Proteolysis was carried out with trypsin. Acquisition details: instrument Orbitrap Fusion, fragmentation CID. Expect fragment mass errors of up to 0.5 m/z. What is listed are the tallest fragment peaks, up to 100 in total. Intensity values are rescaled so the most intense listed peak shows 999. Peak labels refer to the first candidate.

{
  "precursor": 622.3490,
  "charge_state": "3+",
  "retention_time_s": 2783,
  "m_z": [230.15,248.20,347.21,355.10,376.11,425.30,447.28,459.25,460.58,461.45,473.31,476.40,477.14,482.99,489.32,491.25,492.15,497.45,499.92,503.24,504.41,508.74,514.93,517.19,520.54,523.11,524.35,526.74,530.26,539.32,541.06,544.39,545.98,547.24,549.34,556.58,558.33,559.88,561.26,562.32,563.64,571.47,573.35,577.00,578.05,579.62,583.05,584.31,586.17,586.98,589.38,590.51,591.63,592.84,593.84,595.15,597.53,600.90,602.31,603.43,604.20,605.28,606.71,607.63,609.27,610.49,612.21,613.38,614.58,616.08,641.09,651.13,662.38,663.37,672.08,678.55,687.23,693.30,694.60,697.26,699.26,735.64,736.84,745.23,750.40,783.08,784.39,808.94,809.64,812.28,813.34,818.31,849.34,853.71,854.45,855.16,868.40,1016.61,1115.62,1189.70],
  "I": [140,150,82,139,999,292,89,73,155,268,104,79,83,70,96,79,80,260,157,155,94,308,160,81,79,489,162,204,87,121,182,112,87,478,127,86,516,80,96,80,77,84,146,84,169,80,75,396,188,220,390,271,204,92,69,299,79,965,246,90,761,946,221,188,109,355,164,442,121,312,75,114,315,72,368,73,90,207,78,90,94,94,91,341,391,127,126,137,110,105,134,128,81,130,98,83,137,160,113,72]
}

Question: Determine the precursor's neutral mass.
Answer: The expression (m/z − 1.00728) × 3 evaluates to 1864.025 Da.

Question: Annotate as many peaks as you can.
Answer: 376.11 -> y1+, 459.25 -> y10+++, 489.32 -> y6++, 508.74 -> b7++, 523.11 -> y2+, 558.33 -> b8++, 561.26 -> b3+, 586.98 -> b9++, 602.31 -> y8++, 662.38 -> b4+, 663.37 -> b4+ iso1, 672.08 -> b10++, 693.30 -> y3+, 745.23 -> b11++, 750.40 -> y4+, 849.34 -> y5+, 1016.61 -> b7+, 1115.62 -> b8+

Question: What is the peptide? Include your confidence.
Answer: (tmt)-IM(ox)ATPEQVGK(ac)M(ox)K(tmt)
P(correct): 0.98
Alternative assignments: none

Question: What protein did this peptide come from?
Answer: X-ray repair cross-complementing protein 6 (XRCC6, P12956), residues 452 to 463.

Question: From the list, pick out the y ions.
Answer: y1, y2, y3, y4, y5, y6, y8 and y10.